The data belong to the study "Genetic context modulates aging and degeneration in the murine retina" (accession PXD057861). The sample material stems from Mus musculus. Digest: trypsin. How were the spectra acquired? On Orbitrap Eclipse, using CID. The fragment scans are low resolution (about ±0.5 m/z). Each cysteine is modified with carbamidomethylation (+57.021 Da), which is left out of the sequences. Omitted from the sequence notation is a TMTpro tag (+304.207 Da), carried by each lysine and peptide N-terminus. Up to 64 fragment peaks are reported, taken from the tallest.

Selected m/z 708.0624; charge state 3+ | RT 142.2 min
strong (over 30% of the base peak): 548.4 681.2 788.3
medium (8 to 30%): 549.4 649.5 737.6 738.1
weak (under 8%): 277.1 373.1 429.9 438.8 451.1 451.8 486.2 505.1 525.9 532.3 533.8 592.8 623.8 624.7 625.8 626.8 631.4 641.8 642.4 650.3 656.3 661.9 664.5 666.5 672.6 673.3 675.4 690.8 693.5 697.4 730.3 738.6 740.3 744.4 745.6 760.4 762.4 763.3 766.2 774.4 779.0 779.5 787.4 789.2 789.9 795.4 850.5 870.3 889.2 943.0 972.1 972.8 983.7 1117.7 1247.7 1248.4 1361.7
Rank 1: NFEEFFEILTPK [near certain, 99%]
Mods: only the fixed ones | Elemental formula: C89[13C]14H154N16[15N]4O27 | Precursor mass error: +0.5 ppm | Explained intensity: 59% | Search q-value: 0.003 | From protein: Guanylate cyclase soluble subunit alpha-1 (Gucy1a1, Q9ERL9) | Protein's organism: Mus musculus | Measured neutral mass: 2121.165 Da | Residues whose order the peaks leave open: N1-E7, P11-K12
Matched peaks: b10++ (788.3), y2 (548.4), b8++ (681.2), b9++ (737.6), y3 (649.5), y3 M+1 (650.3), y4 (762.4), b7 (1247.7), y4 M+1 (763.3)